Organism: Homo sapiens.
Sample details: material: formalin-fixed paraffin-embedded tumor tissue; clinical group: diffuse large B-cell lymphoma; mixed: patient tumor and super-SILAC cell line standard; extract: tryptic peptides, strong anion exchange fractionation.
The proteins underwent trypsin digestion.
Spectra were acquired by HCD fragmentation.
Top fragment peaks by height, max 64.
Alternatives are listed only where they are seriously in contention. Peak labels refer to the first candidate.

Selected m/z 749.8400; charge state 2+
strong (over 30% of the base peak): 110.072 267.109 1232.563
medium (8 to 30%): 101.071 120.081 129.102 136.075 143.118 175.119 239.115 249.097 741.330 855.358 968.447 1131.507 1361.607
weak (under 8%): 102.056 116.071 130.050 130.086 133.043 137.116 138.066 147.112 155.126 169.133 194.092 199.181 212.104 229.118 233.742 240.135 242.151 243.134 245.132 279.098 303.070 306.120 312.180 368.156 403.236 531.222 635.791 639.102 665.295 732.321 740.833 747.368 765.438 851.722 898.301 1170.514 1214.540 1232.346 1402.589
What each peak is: 175.119 y1 +R, 403.236 y3 +VE, 855.358 y6 +C[Carbamidomethyl]YE, 968.447 y7 +L, 1131.507 y8 +Y, 1232.563 y9 +T, 1361.607 y10 +E, 267.109 b2 +HE, 368.156 b3 +T, 531.222 b4 +Y, 1214.540 y9-H2O, 249.097 b2-H2O, 239.115 a2, 740.833 precursor-H2O(2+), 741.330 precursor-NH3(2+), 229.118 int(EV), 102.056 Imm-E, 110.072 Imm-H, 133.043 Imm-C(cam), 136.075 Imm-Y
Putative IDs:
- HETYLC[Carbamidomethyl]YEVER (99%)
Matched intensity: 71%; Bonds covered: 7 of 10; Neutral mass: 1497.665 Da; Order taken from the database: C6-E8, V9-E10